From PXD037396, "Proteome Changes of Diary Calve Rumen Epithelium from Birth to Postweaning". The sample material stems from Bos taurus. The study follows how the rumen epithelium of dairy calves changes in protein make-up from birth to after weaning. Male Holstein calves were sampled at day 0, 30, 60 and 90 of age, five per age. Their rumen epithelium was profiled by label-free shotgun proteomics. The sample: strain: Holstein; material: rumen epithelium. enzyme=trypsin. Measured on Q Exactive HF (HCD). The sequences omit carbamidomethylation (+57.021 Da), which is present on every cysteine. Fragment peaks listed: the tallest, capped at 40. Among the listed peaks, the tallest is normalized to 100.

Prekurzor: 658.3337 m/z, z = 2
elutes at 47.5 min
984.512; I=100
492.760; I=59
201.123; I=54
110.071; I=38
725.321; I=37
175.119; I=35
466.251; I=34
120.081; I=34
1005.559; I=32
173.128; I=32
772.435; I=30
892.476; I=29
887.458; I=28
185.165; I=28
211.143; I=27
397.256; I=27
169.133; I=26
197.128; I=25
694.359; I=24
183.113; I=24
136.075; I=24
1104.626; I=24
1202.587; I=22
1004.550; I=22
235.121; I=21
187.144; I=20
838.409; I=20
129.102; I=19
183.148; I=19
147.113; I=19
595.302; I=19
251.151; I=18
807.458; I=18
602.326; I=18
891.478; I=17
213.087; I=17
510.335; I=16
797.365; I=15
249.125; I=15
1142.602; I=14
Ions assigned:
147.11 y1+ +K
397.26 y3+ +HL
510.34 y4+ +L
772.44 y6+ +FD
887.46 y7+ +D
984.51 y8+ +P
492.76 y8++
1202.59 y10+ +SM
201.12 b2+ +IS
129.10 y1-H2O+
183.11 b2-H2O+
173.13 a2+
213.09 int. PD
251.15 int. LH
725.32 int. PDFDLH
110.07 Imm-H
120.08 Imm-F
Sequence: ISMPDFDLHLK
Confidence in the match: 90%
Modified residues: none
Matched intensity: 52%
Cleavages seen: 8 of 10
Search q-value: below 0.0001
Protein match: AHNAK nucleoprotein (AHNAK, A0A3Q1NE82)
Precursor neutral mass: 1314.653 Da